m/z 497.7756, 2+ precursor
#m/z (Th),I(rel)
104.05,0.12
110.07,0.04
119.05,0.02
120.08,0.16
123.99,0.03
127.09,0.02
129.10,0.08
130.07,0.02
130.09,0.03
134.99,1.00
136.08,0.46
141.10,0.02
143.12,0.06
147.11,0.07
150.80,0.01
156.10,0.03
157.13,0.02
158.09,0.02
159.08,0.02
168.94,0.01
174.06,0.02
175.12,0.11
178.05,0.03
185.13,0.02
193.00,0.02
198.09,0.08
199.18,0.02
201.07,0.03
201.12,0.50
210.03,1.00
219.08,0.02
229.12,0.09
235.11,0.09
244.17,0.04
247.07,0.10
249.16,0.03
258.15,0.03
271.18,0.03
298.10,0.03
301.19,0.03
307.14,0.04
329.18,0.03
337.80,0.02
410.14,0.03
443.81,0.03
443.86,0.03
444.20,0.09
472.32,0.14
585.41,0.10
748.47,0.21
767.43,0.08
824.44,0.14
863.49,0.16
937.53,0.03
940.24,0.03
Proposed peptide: MDYIALLR, probability 99%
Calculated mass: 993.5317 Da
Precursor error: +4.9 ppm
Cleavages seen: 5 of 7
Source protein: DUF1697 domain-containing protein (HMPREF9195_00545, A0AA87NNM8)
Residues: 1-8
Precursor neutral mass: 993.537 Da
Order not shown by the fragments: A5-L7
Peak labels:
136.08,imm. Y
748.47,y6
863.49,y7
472.32,y4
104.05,imm. M
175.12,y1
585.41,y5
247.07,b2
410.14,b3
271.18,y2-17
158.09,y1-17
219.08,a2

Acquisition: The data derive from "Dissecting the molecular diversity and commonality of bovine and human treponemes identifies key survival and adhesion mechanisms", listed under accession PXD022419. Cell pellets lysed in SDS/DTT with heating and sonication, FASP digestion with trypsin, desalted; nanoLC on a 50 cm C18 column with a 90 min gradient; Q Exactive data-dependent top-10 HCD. The sample: material: cell pellet. Digestion: trypsin. Run on Q Exactive.